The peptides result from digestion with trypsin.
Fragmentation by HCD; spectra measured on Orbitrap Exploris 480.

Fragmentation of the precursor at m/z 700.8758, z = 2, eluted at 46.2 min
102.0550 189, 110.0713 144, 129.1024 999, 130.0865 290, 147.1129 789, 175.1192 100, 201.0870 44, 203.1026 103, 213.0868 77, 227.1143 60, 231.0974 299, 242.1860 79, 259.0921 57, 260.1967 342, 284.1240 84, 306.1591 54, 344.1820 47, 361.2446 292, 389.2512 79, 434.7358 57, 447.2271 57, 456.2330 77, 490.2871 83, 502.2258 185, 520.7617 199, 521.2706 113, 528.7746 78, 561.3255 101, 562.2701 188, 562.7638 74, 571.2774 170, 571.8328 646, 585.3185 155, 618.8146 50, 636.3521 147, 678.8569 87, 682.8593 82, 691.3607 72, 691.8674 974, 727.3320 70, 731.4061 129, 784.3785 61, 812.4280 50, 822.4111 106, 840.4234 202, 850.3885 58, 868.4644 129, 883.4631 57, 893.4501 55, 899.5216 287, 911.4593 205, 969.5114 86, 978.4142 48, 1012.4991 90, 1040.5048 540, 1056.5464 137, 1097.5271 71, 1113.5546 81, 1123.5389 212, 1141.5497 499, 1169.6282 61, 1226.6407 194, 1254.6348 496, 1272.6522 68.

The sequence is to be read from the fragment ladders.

The neutral mass calculated from the precursor m/z 700.8758 and charge 2+ is 1399.737 Da.

From a start of water plus a proton (19.018), the y ions read from the C-terminal end:
y1 147.1129: +128.0951 = K
y2 260.1967: +113.0838 = L/I
y3 361.2446: +101.0479 = T
y4 490.2871: +129.0425 = E
y5 561.3255: +71.0384 = A
y(n) 899.5216: +338.1961 = a gap, not read here
Taking the last y ion from MH+ leaves 501.22 = a gap, not read here

b ladder (N-terminus first), start = proton (1.007):
b2 259.0921: +258.0848 = tentatively E + E
b4 502.2258: +243.1337 = a gap that could be D + K, or R + S
b(n) 727.3320: +225.1062 = a gap that could be P + Q
b(n) 840.4234: +113.0914 = L/I
b(n) 911.4593: +71.0359 = A
b(n) 1040.5048: +129.0455 = E
b(n) 1141.5497: +101.0449 = T
b(n) 1254.6348: +113.0851 = L/I
Going from the last b ion to the whole peptide (MH+ minus water): 128.10 = K

These steps get as far as <gap 258.0848><gap 243.1337><gap 225.1062>LAETLK, leaving the gaps open. I and L are not distinguished.

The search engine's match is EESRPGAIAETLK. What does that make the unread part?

258.0848: EE, 258.085 by calculation
243.1337: SR, 243.133 by calculation
225.1062: PGA, 225.111 by calculation
The whole peptide comes to 1399.731 Da, against 1399.737 measured.

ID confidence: very strong, 99%
Explained peaks: 102.0550: a(1) | 129.1024: y(1)-H2O | 130.0865: y(1)-NH3 | 147.1129: y(1) | 201.0870: internal-AE | 231.0974: a(2) | 242.1860: y(2)-H2O | 259.0921: b(2) | 260.1967: y(2) | 344.1820: internal-ETL | 361.2446: y(3) | 447.2271: b(9)-H2O++ | 456.2330: b(9)++ | 490.2871: y(4) | 502.2258: b(4) | 561.3255: y(5) | 562.2701: b(11)-H2O++ | 562.7638: b(11)-NH3++ | 571.2774: b(11)++ | 571.8328: y(11)++ | 618.8146: b(12)-H2O++ | 636.3521: y(12)++ | 691.8674: prec-H2O++ | 727.3320: b(7) | 812.4280: a(8) | 822.4111: b(8)-H2O | 840.4234: b(8) | 883.4631: a(9) | 893.4501: b(9)-H2O | 899.5216: y(9) | 911.4593: b(9) | 1040.5048: b(10) | 1113.5546: a(11) | 1123.5389: b(11)-H2O | 1141.5497: b(11) | 1226.6407: a(12) | 1254.6348: b(12)